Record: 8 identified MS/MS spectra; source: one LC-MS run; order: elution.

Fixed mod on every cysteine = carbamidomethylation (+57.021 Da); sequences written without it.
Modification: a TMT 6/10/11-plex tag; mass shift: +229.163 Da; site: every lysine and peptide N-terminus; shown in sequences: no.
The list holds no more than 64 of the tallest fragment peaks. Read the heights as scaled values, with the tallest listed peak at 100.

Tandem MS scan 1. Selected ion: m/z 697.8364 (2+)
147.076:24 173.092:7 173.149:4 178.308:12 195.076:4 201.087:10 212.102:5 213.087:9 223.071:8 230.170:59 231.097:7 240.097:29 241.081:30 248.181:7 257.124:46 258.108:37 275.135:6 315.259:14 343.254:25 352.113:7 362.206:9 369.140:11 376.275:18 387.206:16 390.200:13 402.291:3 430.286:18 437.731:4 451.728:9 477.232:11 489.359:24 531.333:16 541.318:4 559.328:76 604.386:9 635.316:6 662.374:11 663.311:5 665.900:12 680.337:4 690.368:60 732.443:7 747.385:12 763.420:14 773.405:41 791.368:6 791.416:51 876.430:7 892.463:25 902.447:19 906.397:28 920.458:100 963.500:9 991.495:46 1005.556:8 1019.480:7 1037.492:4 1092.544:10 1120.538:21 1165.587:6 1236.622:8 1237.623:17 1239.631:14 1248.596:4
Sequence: LSEMTEAEQQ
Assignment confidence: very high
Lower-ranked matches: n/a
What each peak is:
147.076 24 y1
173.092 7 int(EA-CO)
173.149 4 ?
178.308 12 ?
195.076 4 ?
201.087 10 int(EA)
212.102 5 ?
213.087 9 int(TE-H2O)
223.071 8 ?
230.170 59 intact tag
231.097 7 int(TE)
240.097 29 ?
241.081 30 ?
248.181 7 ?
257.124 46 y2-H2O
258.108 37 y2-NH3
275.135 6 y2
315.259 14 a1
343.254 25 b1
352.113 7 ?
362.206 9 ?
369.140 11 ?
376.275 18 ?
387.206 16 ?
390.200 13 ?
402.291 3 a2
430.286 18 b2
437.731 4 ?
451.728 9 ?
477.232 11 ?
489.359 24 ?
531.333 16 a3
541.318 4 b3-H2O
559.328 76 b3
604.386 9 ?
635.316 6 ?
662.374 11 a4
663.311 5 ?
665.900 12 ?
680.337 4 ?
690.368 60 b4
732.443 7 ?
747.385 12 ?
763.420 14 a5
773.405 41 b5-H2O
791.368 6 ?
791.416 51 b5
876.430 7 ?
892.463 25 a6
902.447 19 b6-H2O
906.397 28 ?
920.458 100 b6
963.500 9 a7
991.495 46 b7
1005.556 8 ?
1019.480 7 ?
1037.492 4 ?
1092.544 10 a8
1120.538 21 b8
1165.587 6 ?
1236.622 8 ?
1237.623 17 ?
1239.631 14 ?
1248.596 4 b9

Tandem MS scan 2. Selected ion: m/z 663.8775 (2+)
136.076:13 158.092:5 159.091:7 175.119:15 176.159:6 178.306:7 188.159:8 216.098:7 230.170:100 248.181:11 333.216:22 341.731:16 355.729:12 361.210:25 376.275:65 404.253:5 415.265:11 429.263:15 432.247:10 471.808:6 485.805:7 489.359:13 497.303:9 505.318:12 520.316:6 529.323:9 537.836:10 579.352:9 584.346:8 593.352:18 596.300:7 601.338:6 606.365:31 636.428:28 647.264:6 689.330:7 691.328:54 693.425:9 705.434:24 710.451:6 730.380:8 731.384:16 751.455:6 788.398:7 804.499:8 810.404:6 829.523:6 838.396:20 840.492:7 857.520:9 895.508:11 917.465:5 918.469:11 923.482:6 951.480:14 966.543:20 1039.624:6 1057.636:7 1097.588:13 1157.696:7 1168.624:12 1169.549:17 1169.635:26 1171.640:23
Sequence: MAGSDFIK
Assignment confidence: very high
Lower-ranked matches: n/a
What each peak is:
136.076 13 ?
158.092 5 ?
159.091 7 ?
175.119 15 ?
176.159 6 ?
178.306 7 ?
188.159 8 ?
216.098 7 int(AGS)
230.170 100 intact tag
248.181 11 ?
333.216 22 a1
341.731 16 ?
355.729 12 ?
361.210 25 b1
376.275 65 y1
404.253 5 a2
415.265 11 ?
429.263 15 ?
432.247 10 b2
471.808 6 ?
485.805 7 ?
489.359 13 y2
497.303 9 ?
505.318 12 ?
520.316 6 ?
529.323 9 ?
537.836 10 ?
579.352 9 ?
584.346 8 ?
593.352 18 ?
596.300 7 ?
601.338 6 ?
606.365 31 ?
636.428 28 y3
647.264 6 ?
689.330 7 ?
691.328 54 b5
693.425 9 ?
705.434 24 ?
710.451 6 ?
730.380 8 ?
731.384 16 ?
751.455 6 y4
788.398 7 ?
804.499 8 ?
810.404 6 a6
829.523 6 ?
838.396 20 b6
840.492 7 ?
857.520 9 ?
895.508 11 y6
917.465 5 ?
918.469 11 ?
923.482 6 a7
951.480 14 b7
966.543 20 y7
1039.624 6 ?
1057.636 7 ?
1097.588 13 ?
1157.696 7 ?
1168.624 12 ?
1169.549 17 ?
1169.635 26 ?
1171.640 23 ?

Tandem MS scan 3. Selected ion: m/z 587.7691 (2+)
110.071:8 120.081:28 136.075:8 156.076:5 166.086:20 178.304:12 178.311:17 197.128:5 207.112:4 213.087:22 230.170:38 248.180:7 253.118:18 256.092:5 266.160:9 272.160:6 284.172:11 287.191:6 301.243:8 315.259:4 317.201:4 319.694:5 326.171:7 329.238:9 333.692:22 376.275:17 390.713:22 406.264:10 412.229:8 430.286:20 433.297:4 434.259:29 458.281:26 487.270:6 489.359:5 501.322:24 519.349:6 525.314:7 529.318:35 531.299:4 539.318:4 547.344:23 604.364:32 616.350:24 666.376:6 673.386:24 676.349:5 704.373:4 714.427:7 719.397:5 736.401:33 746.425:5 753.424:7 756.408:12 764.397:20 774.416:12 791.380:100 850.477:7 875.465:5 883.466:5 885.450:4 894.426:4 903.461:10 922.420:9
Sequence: VEMSDMSF
Assignment confidence: very high
Lower-ranked matches: n/a
What each peak is:
110.071 8 ?
120.081 28 imm F
136.075 8 ?
156.076 5 ?
166.086 20 y1
178.304 12 ?
178.311 17 ?
197.128 5 ?
207.112 4 ?
213.087 22 ?
230.170 38 intact tag
248.180 7 ?
253.118 18 y2
256.092 5 ?
266.160 9 ?
272.160 6 ?
284.172 11 ?
287.191 6 ?
301.243 8 a1
315.259 4 ?
317.201 4 ?
319.694 5 ?
326.171 7 ?
329.238 9 b1
333.692 22 ?
376.275 17 ?
390.713 22 ?
406.264 10 ?
412.229 8 ?
430.286 20 a2
433.297 4 ?
434.259 29 ?
458.281 26 b2
487.270 6 ?
489.359 5 ?
501.322 24 ?
519.349 6 ?
525.314 7 ?
529.318 35 ?
531.299 4 ?
539.318 4 ?
547.344 23 ?
604.364 32 ?
616.350 24 ?
666.376 6 ?
673.386 24 ?
676.349 5 b4
704.373 4 ?
714.427 7 ?
719.397 5 ?
736.401 33 ?
746.425 5 ?
753.424 7 ?
756.408 12 ?
764.397 20 ?
774.416 12 ?
791.380 100 b5
850.477 7 ?
875.465 5 ?
883.466 5 ?
885.450 4 ?
894.426 4 a6
903.461 10 ?
922.420 9 b6

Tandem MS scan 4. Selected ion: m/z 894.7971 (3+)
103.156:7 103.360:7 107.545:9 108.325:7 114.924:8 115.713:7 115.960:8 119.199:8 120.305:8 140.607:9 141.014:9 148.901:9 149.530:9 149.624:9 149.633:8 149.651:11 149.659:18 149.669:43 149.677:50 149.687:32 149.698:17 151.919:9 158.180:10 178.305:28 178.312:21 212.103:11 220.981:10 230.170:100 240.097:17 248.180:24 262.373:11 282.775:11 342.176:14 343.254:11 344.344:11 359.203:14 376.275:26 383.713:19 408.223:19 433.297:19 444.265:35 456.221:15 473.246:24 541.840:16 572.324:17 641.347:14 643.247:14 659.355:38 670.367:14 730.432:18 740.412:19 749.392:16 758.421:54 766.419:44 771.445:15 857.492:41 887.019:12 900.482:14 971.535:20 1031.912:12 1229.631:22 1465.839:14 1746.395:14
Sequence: VDQSVVNSGNLLNDMTPPVNPSR
Assignment confidence: high
Lower-ranked matches: n/a
What each peak is:
103.156 7 ?
103.360 7 ?
107.545 9 ?
108.325 7 ?
114.924 8 ?
115.713 7 ?
115.960 8 ?
119.199 8 ?
120.305 8 ?
140.607 9 ?
141.014 9 ?
148.901 9 ?
149.530 9 ?
149.624 9 ?
149.633 8 ?
149.651 11 ?
149.659 18 ?
149.669 43 ?
149.677 50 ?
149.687 32 ?
149.698 17 ?
151.919 9 ?
158.180 10 ?
178.305 28 ?
178.312 21 ?
212.103 11 ?
220.981 10 ?
230.170 100 intact tag
240.097 17 ?
248.180 24 ?
262.373 11 ?
282.775 11 ?
342.176 14 y3-NH3
343.254 11 ?
344.344 11 ?
359.203 14 y3
376.275 26 ?
383.713 19 y7 2+
408.223 19 int(PPVN)
433.297 19 ?
444.265 35 b2
456.221 15 y4-NH3
473.246 24 y4
541.840 16 ?
572.324 17 b3
641.347 14 b4-H2O
643.247 14 ?
659.355 38 b4
670.367 14 ?
730.432 18 a5
740.412 19 b5-H2O
749.392 16 y7-NH3
758.421 54 b5
766.419 44 y7
771.445 15 ?
857.492 41 b6
887.019 12 ?
900.482 14 ?
971.535 20 b7
1031.912 12 ?
1229.631 22 b10
1465.839 14 ?
1746.395 14 ?

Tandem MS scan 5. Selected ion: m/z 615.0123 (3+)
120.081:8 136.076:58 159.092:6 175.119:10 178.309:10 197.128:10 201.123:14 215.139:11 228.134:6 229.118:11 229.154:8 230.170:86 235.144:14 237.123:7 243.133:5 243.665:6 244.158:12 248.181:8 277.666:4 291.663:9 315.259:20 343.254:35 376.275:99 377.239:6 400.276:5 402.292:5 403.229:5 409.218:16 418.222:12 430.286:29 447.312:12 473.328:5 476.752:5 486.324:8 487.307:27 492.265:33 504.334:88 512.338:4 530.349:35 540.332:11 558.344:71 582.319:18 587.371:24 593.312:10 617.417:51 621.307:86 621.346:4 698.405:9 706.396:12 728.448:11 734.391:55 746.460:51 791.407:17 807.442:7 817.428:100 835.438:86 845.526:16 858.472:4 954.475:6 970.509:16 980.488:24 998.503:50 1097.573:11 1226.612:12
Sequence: FDEITYVELQK
Assignment confidence: very high
Lower-ranked matches: n/a
What each peak is:
120.081 8 imm F
136.076 58 imm Y
159.092 6 ?
175.119 10 ?
178.309 10 ?
197.128 10 int(IT-H2O)
201.123 14 int(VE-CO)
215.139 11 int(IT)
228.134 6 ?
229.118 11 int(VE)
229.154 8 ?
230.170 86 intact tag
235.144 14 ?
237.123 7 ?
243.133 5 int(EI)
243.665 6 ?
244.158 12 y2-NH3 2+
248.181 8 ?
277.666 4 ?
291.663 9 ?
315.259 20 ?
343.254 35 ?
376.275 99 y1
377.239 6 b1
400.276 5 ?
402.292 5 ?
403.229 5 ?
409.218 16 ?
418.222 12 ?
430.286 29 ?
447.312 12 ?
473.328 5 ?
476.752 5 ?
486.324 8 y2-H2O
487.307 27 y2-NH3
492.265 33 b2
504.334 88 y2
512.338 4 ?
530.349 35 ?
540.332 11 ?
558.344 71 ?
582.319 18 ?
587.371 24 ?
593.312 10 a3
617.417 51 y3
621.307 86 b3
621.346 4 ?
698.405 9 ?
706.396 12 a4
728.448 11 y4-H2O
734.391 55 b4
746.460 51 y4
791.407 17 ?
807.442 7 a5
817.428 100 b5-H2O
835.438 86 b5
845.526 16 y5
858.472 4 ?
954.475 6 ?
970.509 16 a6
980.488 24 b6-H2O
998.503 50 b6
1097.573 11 b7
1226.612 12 b8

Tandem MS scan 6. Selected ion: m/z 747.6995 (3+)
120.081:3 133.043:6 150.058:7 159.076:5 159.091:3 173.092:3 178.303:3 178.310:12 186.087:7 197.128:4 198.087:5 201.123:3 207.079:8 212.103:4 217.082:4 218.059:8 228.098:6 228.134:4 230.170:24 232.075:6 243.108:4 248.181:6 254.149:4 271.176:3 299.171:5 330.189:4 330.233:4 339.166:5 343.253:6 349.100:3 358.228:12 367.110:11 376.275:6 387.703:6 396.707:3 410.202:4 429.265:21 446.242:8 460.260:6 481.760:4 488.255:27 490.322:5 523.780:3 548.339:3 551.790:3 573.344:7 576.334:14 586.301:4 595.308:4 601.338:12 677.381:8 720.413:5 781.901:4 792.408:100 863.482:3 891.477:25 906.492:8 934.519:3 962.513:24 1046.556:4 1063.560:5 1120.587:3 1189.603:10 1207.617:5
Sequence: QAFTDVATGSLGQGLGAACGM
Assignment confidence: very high
Lower-ranked matches: n/a
What each peak is:
120.081 3 imm F
133.043 6 imm C(cam)
150.058 7 y1
159.076 5 int(TG)
159.091 3 ?
173.092 3 int(AT)
178.303 3 ?
178.310 12 ?
186.087 7 int(GQ)
197.128 4 ?
198.087 5 ?
201.123 3 int(SL)
207.079 8 y2
212.103 4 ?
217.082 4 int(TD)
218.059 8 int(CG)
228.098 6 ?
228.134 4 int(GLG)
230.170 24 intact tag
232.075 6 int(AC)
243.108 4 int(GQG)
248.181 6 ?
254.149 4 ?
271.176 3 ?
299.171 5 int(LGQ)
330.189 4 ?
330.233 4 a1
339.166 5 ?
343.253 6 ?
349.100 3 y3-H2O
358.228 12 b1
367.110 11 y3
376.275 6 ?
387.703 6 ?
396.707 3 ?
410.202 4 ?
429.265 21 b2
446.242 8 ?
460.260 6 ?
481.760 4 ?
488.255 27 ?
490.322 5 ?
523.780 3 ?
548.339 3 a3
551.790 3 ?
573.344 7 ?
576.334 14 b3
586.301 4 ?
595.308 4 ?
601.338 12 ?
677.381 8 b4
720.413 5 ?
781.901 4 ?
792.408 100 b5
863.482 3 a6
891.477 25 b6
906.492 8 ?
934.519 3 a7
962.513 24 b7
1046.556 4 ?
1063.560 5 b8
1120.587 3 b9
1189.603 10 b10-H2O
1207.617 5 b10

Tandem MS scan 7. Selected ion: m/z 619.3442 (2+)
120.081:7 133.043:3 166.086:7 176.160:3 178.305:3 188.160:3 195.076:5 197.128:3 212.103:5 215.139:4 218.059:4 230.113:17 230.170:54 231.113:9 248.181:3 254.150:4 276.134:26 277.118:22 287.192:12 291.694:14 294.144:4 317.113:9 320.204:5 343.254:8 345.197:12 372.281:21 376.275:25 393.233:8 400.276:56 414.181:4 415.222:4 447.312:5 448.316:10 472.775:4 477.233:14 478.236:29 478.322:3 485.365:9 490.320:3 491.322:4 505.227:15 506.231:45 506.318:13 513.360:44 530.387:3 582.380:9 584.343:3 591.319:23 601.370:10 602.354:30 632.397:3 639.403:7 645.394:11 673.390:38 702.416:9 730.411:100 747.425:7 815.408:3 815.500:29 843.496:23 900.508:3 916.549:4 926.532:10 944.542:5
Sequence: GIICGLTQF
Assignment confidence: very high
Lower-ranked matches: n/a
What each peak is:
120.081 7 imm F
133.043 3 imm C(cam)
166.086 7 y1
176.160 3 ?
178.305 3 ?
188.160 3 ?
195.076 5 ?
197.128 3 int(LT-H2O)
212.103 5 int(TQ-H2O)
215.139 4 int(LT)
218.059 4 int(CG)
230.113 17 int(TQ)
230.170 54 intact tag
231.113 9 ?
248.181 3 ?
254.150 4 ?
276.134 26 y2-H2O
277.118 22 y2-NH3
287.192 12 b1
291.694 14 ?
294.144 4 y2
317.113 9 ?
320.204 5 ?
343.254 8 ?
345.197 12 ?
372.281 21 a2
376.275 25 ?
393.233 8 ?
400.276 56 b2
414.181 4 ?
415.222 4 ?
447.312 5 ?
448.316 10 ?
472.775 4 ?
477.233 14 ?
478.236 29 ?
478.322 3 ?
485.365 9 a3
490.320 3 ?
491.322 4 ?
505.227 15 ?
506.231 45 ?
506.318 13 ?
513.360 44 b3
530.387 3 ?
582.380 9 ?
584.343 3 ?
591.319 23 ?
601.370 10 ?
602.354 30 ?
632.397 3 ?
639.403 7 ?
645.394 11 a4
673.390 38 b4
702.416 9 a5
730.411 100 b5
747.425 7 ?
815.408 3 ?
815.500 29 a6
843.496 23 b6
900.508 3 ?
916.549 4 a7
926.532 10 b7-H2O
944.542 5 b7

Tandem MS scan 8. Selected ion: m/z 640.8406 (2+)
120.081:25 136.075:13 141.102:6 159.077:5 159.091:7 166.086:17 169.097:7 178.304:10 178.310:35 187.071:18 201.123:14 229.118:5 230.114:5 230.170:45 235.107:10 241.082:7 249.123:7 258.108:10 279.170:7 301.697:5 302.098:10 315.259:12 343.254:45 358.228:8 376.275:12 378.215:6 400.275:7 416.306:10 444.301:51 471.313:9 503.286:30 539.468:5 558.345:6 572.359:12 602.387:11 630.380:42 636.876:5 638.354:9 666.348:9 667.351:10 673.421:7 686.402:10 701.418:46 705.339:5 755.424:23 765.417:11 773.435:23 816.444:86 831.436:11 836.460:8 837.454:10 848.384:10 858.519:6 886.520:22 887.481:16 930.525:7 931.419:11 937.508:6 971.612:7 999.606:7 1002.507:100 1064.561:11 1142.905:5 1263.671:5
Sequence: LTWADADLF
Assignment confidence: very high
Lower-ranked matches: n/a
What each peak is:
120.081 25 imm F
136.075 13 ?
141.102 6 ?
159.077 5 int(AD-CO)
159.091 7 imm W
166.086 17 y1
169.097 7 ?
178.304 10 ?
178.310 35 ?
187.071 18 int(AD)
201.123 14 int(DL-CO)
229.118 5 int(DL)
230.114 5 ?
230.170 45 intact tag
235.107 10 ?
241.082 7 ?
249.123 7 ?
258.108 10 int(ADA)
279.170 7 y2
301.697 5 ?
302.098 10 int(DAD)
315.259 12 a1
343.254 45 b1
358.228 8 ?
376.275 12 ?
378.215 6 ?
400.275 7 ?
416.306 10 a2
444.301 51 b2
471.313 9 ?
503.286 30 ?
539.468 5 ?
558.345 6 ?
572.359 12 ?
602.387 11 a3
630.380 42 b3
636.876 5 ?
638.354 9 ?
666.348 9 ?
667.351 10 ?
673.421 7 a4
686.402 10 ?
701.418 46 b4
705.339 5 ?
755.424 23 ?
765.417 11 ?
773.435 23 ?
816.444 86 b5
831.436 11 ?
836.460 8 ?
837.454 10 ?
848.384 10 ?
858.519 6 ?
886.520 22 ?
887.481 16 b6
930.525 7 ?
931.419 11 ?
937.508 6 ?
971.612 7 ?
999.606 7 ?
1002.507 100 b7
1064.561 11 ?
1142.905 5 ?
1263.671 5 ?

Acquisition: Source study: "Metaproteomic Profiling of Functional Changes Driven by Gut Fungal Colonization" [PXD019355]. The sample material stems from Mus musculus. Recorded for this sample: material: jejunal tissue. Proteins were subjected to digestion with trypsin. MS2 spectra: HCD, acquired on Orbitrap Fusion Lumos.